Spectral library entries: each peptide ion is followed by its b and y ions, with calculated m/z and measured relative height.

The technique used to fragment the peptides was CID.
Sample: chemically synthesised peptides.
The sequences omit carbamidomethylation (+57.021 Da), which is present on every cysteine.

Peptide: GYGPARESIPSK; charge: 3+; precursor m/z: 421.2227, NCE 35
> 221.092 8 <b2>
> 278.114 2 <b3>
> 331.198 2 <y3>
> 466.235 2 <b9++>
> 492.777 9 <y9++>
> 521.288 100 <y10++>

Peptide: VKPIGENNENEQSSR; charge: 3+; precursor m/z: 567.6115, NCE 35
> 175.119 1 <y1>
> 228.171 11 <b2>
> 262.151 4 <y2>
> 349.183 18 <y3>
> 360.667 4 <y6++>
> 425.188 1 <y7++>
> 426.732 2 <b8++>
> 438.307 4 <b4>
> 477.242 32 <y4>
> 482.210 6 <y8++>
> 491.254 18 <b9++>
> 539.231 11 <y9++>
> 548.275 12 <b10++>
> 603.753 8 <y10++>
> 606.284 20 <y5>
> 612.796 13 <b11++>
> 624.372 8 <b6>
> 632.263 10 <y11++>
> 676.826 8 <b12++>
> 720.327 44 <y6>
> 737.332 100 <y13++>
> 738.414 8 <b7>
> 801.379 3 <y14++>
> 849.370 4 <y7>
> 852.457 4 <b8>
> 981.500 5 <b9>
> 1095.543 1 <b10>
> 1224.585 2 <b11>

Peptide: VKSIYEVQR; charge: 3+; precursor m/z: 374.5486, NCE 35
> 152.092 1 <y2++>
> 175.119 15 <y1>
> 201.627 26 <y3++>
> 228.171 6 <b2>
> 266.148 7 <y4++>
> 296.179 22 <b5++>
> 303.178 77 <y2>
> 315.203 2 <b3>
> 347.680 26 <y5++>
> 360.700 61 <b6++>
> 402.246 100 <y3>
> 404.222 1 <y6++>
> 410.234 26 <b7++>
> 428.287 10 <b4>
> 447.738 10 <y7++>
> 474.263 4 <b8++>
> 511.785 44 <y8++>
> 531.289 61 <y4>
> 591.350 15 <b5>
> 694.352 5 <y5>
> 720.393 24 <b6>
> 819.461 1 <b7>

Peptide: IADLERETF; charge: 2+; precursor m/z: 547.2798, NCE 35
> 166.086 12 <y1>
> 185.128 20 <b2>
> 267.134 14 <y2>
> 300.155 31 <b3>
> 349.695 1 <b6++>
> 396.177 2 <y3>
> 397.706 2 <y6++>
> 413.239 10 <b4>
> 414.217 5 <b7++>
> 455.219 32 <y7++>
> 464.740 75 <b8++>
> 490.738 4 <y8++>
> 552.278 6 <y4>
> 681.320 51 <y5>
> 698.383 11 <b6>
> 794.404 24 <y6>
> 827.426 25 <b7>
> 909.431 100 <y7>
> 928.473 53 <b8>
> 980.468 18 <y8>

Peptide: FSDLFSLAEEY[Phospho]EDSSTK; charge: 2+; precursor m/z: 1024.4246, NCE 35
> 335.193 3 <y3>
> 350.135 4 <b3>
> 422.225 6 <y4>
> 463.219 5 <b4>
> 519.687 1 <y8++>
> 537.251 6 <y5>
> 584.208 2 <y9++>
> 610.287 14 <b5>
> 619.727 2 <y10++>
> 666.294 11 <y6>
> 697.319 6 <b6>
> 719.785 4 <y12++>
> 793.319 8 <y13++>
> 810.403 16 <b7>
> 849.861 4 <y14++>
> 881.440 18 <b8>
> 907.374 4 <y15++>
> 909.324 31 <y7>
> 950.890 2 <y16++>
> 1010.483 20 <b9>
> 1038.366 18 <y8>
> 1139.526 14 <b10>
> 1167.409 11 <y9>
> 1238.446 100 <y10>
> 1351.530 32 <y11>
> 1382.555 5 <b11>
> 1438.562 74 <y12>
> 1511.598 5 <b12>
> 1585.630 22 <y13>
> 1626.625 5 <b13>
> 1698.715 3 <y14>
> 1713.657 2 <b14>
> 1800.689 1 <b15>
> 1901.736 2 <b16>

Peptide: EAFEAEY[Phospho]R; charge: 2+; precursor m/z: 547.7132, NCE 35
> 175.119 5 <y1>
> 201.087 10 <b2>
> 348.155 18 <b3>
> 374.139 8 <y5++>
> 418.149 79 <y2>
> 447.673 87 <y6++>
> 477.198 13 <b4>
> 483.192 5 <y7++>
> 618.228 100 <y4>
> 677.278 17 <b6>
> 747.271 18 <y5>
> 894.339 13 <y6>
> 920.307 2 <b7>
> 965.376 20 <y7>

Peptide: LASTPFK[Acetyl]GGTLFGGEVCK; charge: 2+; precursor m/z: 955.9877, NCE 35
> 307.143 5 <y2>
> 373.208 2 <b4>
> 406.212 5 <y3>
> 535.254 2 <y4>
> 562.774 1 <y11++>
> 592.276 7 <y5>
> 617.329 1 <b6>
> 647.827 4 <y12++>
> 649.297 34 <y6>
> 660.353 1 <b13++>
> 721.361 3 <y13++>
> 753.385 2 <b15++>
> 769.887 100 <y14++>
> 787.435 4 <b7>
> 796.366 30 <y7>
> 802.920 1 <b16++>
> 820.411 35 <y15++>
> 844.456 4 <b8>
> 863.927 22 <y16++>
> 882.935 3 <b17++>
> 899.446 5 <y17++>
> 901.478 3 <b9>
> 909.450 13 <y8>
> 1002.525 4 <b10>
> 1010.498 8 <y9>
> 1067.519 19 <y10>
> 1115.609 7 <b11>
> 1124.541 75 <y11>
> 1262.678 7 <b12>
> 1294.646 23 <y12>
> 1319.699 2 <b13>
> 1441.714 6 <y13>
> 1505.763 5 <b15>
> 1538.767 51 <y14>
> 1604.832 6 <b16>
> 1639.815 3 <y15>
> 1764.863 5 <b17>

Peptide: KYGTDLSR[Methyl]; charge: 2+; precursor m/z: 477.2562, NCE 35
> 189.135 2 <y1>
> 276.167 2 <y2>
> 292.166 6 <b2>
> 389.251 22 <y3>
> 413.209 2 <y7++>
> 450.235 1 <b4>
> 504.278 5 <y4>
> 565.262 11 <b5>
> 605.325 4 <y5>
> 662.347 62 <y6>
> 678.346 1 <b6>
> 765.378 2 <b7>
> 825.410 100 <y7>

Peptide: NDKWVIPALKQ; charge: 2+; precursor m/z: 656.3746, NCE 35
> 230.077 1 <b2>
> 275.171 10 <y2>
> 322.164 1 <b5++>
> 358.172 8 <b3>
> 388.255 7 <y3>
> 459.293 2 <y4>
> 519.293 2 <b9++>
> 541.840 26 <y9++>
> 544.251 19 <b4>
> 556.345 100 <y5>
> 583.340 7 <b10++>
> 599.353 5 <y10++>
> 643.320 28 <b5>
> 669.429 27 <y6>
> 756.404 66 <b6>
> 768.498 25 <y7>
> 853.457 2 <b7>
> 924.494 9 <b8>
> 954.577 32 <y8>
> 1037.578 28 <b9>
> 1082.672 1 <y9>
> 1165.673 15 <b10>

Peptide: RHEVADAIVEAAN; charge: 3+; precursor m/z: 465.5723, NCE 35
> 133.061 2 <y1>
> 204.098 2 <y2>
> 446.735 5 <b8++>
> 496.270 5 <b9++>
> 560.791 7 <b10++>
> 596.309 25 <b11++>
> 631.828 100 <b12++>